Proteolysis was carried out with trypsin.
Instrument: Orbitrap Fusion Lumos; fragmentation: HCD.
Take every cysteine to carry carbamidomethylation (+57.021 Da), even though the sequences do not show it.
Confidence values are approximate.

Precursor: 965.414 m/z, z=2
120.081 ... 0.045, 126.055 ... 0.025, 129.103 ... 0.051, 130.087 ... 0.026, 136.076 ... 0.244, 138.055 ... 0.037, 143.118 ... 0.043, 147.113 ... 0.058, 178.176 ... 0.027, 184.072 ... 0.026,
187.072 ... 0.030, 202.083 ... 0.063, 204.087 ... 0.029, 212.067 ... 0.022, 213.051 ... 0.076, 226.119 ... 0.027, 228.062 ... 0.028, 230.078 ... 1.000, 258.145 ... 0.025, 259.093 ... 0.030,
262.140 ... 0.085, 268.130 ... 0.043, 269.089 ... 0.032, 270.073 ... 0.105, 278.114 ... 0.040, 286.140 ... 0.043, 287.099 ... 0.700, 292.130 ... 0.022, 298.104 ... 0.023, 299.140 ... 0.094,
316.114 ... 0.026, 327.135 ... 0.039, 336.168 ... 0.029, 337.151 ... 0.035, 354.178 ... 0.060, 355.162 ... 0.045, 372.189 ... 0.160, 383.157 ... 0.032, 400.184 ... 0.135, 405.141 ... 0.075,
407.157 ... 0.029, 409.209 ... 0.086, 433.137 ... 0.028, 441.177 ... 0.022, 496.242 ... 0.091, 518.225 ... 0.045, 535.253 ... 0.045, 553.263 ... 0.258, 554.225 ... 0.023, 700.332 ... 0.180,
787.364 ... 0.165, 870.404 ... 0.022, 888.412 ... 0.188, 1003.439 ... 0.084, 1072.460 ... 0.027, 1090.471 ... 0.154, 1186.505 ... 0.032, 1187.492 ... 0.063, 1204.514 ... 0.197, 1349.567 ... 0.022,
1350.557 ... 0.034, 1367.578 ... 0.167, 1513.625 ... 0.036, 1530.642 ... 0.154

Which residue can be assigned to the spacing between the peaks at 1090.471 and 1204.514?
Peak-to-peak difference 114.043; matches asparagine (N), residue mass 114.043.

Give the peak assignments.
147.113	y1 +K
262.140	y2 +D
409.209	y3 +F
496.242	y4 +S
553.263	y5 +G
700.332	y6 +F
787.364	y7 +S
888.412	y8 +T
1003.439	y9 +D
1090.471	y10 +S
1204.514	y11 +N
1367.578	y12 +Y
1530.642	y13 +Y
230.078	b2 +ND
287.099	b3 +G
400.184	b4 +I
129.103	y1-H2O
130.087	y1-NH3
535.253	y5-H2O
870.404	y8-H2O
1072.460	y10-H2O
1186.505	y11-H2O
1187.492	y11-NH3
1349.567	y12-H2O
1350.557	y12-NH3
1513.625	y13-NH3
212.067	b2-H2O
213.051	b2-NH3
269.089	b3-H2O
270.073	b3-NH3
383.157	b4-NH3
202.083	a2
372.189	a4
278.114	int YN
286.140	int DGI
292.130	int SFG
299.140	int YY-CO
327.135	int YY
407.157	int GSFD
441.177	int YYN
120.081	imm(F)
136.076	imm(Y)

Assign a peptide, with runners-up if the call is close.
NDGIYYNSDTSFGSFDK (firm, 99%)

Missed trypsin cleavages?
No, none.

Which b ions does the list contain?
b2, b3 and b4.

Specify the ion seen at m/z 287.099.
mz=287.099; ion=b3; description=the first 3 residues (NDG), charge 1+